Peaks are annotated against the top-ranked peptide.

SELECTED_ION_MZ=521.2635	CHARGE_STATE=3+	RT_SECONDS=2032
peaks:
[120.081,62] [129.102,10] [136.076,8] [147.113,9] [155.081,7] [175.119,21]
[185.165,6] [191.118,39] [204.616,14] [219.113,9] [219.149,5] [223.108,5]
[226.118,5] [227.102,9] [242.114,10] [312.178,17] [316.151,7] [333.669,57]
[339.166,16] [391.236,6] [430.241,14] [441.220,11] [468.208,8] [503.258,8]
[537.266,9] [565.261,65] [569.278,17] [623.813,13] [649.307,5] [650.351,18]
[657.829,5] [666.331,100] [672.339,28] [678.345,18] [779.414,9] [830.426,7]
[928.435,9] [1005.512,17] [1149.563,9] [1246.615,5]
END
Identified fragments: y1 +R (175.119) | y2 +H (312.178) | y3 +E (441.220) | y4 +Q (569.278) | y5 +P (666.331) | y5(2+) (333.669) | y6 +I (779.414) | y8 +PE (1005.512) | y8(2+) (503.258) | y10 +GS (1149.563) | y11 +P (1246.615) | y11(2+) (623.813) | y12(2+) +P (672.339) | b2 +AF (219.113) | y5-NH3 (649.307) | a2 (191.118) | int(PG) (155.081) | int(PQ) (226.118) | int(PE) (227.102) | int(PGS) (242.114) | int(PPGS) (339.166) | int(PGSPE) (468.208) | int(PPGSPE) (565.261) | Imm-F (120.081)
ID: AFPPGSPEIPQEHR, confident, 99%
PTMs: none
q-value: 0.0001
Observed mass: 1560.769 Da

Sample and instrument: Sample conditions: organism: Metallosphaera javensis; material: whole cells; treatment: none (host monoculture). Proteins were cut into peptides with trypsin. Mass spectrometer Orbitrap Exploris 480, fragmentation HCD.